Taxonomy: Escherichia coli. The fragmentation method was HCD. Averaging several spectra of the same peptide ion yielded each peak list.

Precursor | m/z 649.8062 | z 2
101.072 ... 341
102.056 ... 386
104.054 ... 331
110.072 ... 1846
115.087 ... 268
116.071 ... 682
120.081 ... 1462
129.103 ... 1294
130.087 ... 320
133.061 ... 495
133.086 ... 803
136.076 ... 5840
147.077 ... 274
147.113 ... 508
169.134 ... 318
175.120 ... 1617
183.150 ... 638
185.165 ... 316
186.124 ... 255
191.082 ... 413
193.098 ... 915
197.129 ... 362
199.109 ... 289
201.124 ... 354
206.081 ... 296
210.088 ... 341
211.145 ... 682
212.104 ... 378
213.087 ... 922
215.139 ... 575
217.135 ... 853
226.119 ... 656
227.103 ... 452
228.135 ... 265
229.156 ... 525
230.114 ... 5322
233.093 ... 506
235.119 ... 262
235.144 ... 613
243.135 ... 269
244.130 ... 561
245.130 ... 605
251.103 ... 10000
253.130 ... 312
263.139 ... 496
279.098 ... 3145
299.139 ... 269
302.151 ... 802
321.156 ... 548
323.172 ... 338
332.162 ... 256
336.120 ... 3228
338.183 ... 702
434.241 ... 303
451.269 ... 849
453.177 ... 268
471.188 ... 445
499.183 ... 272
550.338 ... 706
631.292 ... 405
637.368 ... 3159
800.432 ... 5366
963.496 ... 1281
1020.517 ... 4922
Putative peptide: DYGYYSVIYR [secure, 99%]
Mods: none; Molecular formula: C62H83N13O18; Calculated monoisotopic mass: 1297.5979 Da; Intensity explained: 58%; Bonds covered: 8 of 9; Stretches of unproven order: D1-Y2
Peaks accounted for: a2 251.103, Y immonium 136.076, y6 800.432, y8 1020.517, b3 336.120, y5 637.368, b2 279.098, y1 175.120, y7 963.496, y3 451.269, y4 550.338, y2 338.183, y2-NH3 321.156, a4 471.188, y3-NH3 434.241, b4 499.183